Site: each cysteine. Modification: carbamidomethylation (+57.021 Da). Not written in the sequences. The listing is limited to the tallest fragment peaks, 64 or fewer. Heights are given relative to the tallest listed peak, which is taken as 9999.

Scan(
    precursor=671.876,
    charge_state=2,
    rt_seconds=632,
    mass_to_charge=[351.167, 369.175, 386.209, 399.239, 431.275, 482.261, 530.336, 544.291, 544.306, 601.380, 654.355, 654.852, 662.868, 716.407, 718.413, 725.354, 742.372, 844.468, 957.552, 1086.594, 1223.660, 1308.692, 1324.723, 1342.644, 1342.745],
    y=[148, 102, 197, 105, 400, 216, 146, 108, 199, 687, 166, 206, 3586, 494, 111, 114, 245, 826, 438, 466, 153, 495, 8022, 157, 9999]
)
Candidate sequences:
  QKELQDAVQKR | very high
PTMs: none; Explained intensity: 64%; Backbone bonds with an ion: 7 of 10; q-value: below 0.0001; Source protein: Invasion associated locus B family protein (BruAb2_0649, Q577X4); Location: 175-185; Taxon: Brucella abortus; Neutral mass: 1341.737 Da
Peak annotations: 431.275 y3, 530.336 y4, 601.380 y5, 716.407 y6, 844.468 y7, 957.552 y8, 1086.594 y9, 386.209 b3, 742.372 b6, 369.175 b3-NH3, 482.261 b4-NH3, 725.354 b6-NH3, 662.868 p-H2O^2, 1342.745 p

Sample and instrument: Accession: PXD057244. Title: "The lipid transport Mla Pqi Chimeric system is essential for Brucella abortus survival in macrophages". In terms of species, the sample is from Brucella abortus. Sample conditions: material: cell lysate; extract: Strep-tag affinity pull-down of MpcA (MagStrep XT beads). Enzymatic digestion was performed using trypsin. The instrument used was timsTOF Pro.